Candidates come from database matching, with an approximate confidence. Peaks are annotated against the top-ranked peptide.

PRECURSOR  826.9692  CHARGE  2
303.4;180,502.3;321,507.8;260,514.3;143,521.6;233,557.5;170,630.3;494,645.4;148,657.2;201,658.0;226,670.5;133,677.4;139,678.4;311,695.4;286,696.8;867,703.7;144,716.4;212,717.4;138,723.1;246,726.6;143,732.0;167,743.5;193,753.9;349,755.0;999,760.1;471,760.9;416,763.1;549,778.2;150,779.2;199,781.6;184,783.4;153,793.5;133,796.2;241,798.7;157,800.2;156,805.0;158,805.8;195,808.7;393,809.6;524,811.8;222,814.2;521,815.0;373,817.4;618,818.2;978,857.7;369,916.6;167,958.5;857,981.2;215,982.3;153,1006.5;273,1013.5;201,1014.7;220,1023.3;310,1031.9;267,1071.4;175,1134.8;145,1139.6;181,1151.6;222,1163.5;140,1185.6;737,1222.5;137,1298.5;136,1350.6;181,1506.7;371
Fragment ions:
ion	m/z
y3+ +GVK	303.4
y5+ +AQ	502.3
y6+ +Q	630.3
y7+ +L	743.5
y8+ +N	857.7
y9+ +T	958.5
y10+ +I	1071.4
y11+ +N	1185.6
y12+ +L	1298.5
y14++ +PL	755.0
y15++ +S	798.7
b7+	695.4
b8+ +T	796.2
b10+ +NL	1023.3
b11+ +Q	1151.6
b12+ +A	1222.5
b13+ +Q	1350.6
b15+ +GV	1506.7
b7-H2O+	677.4
b7-NH3+	678.4
b8-NH3+	779.2
b10-NH3+	1006.5
precursor-H2O++	818.2
Putative peptide: GSPLLNITNLQAQGVK [very high]
Theoretical neutral mass: 1651.9257 Da
Mass error: -1.1 ppm
Share of listed intensity explained: 44%
Bond coverage: 13 of 15
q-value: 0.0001
Precursor neutral mass: 1651.924 Da

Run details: The study covers Bathymodiolus thermophilus and Bathymodiolus azoricus. Recorded for this sample: material: gill tissue. The proteins had been digested by trypsin. The fragment scans are low resolution (about ±0.5 m/z).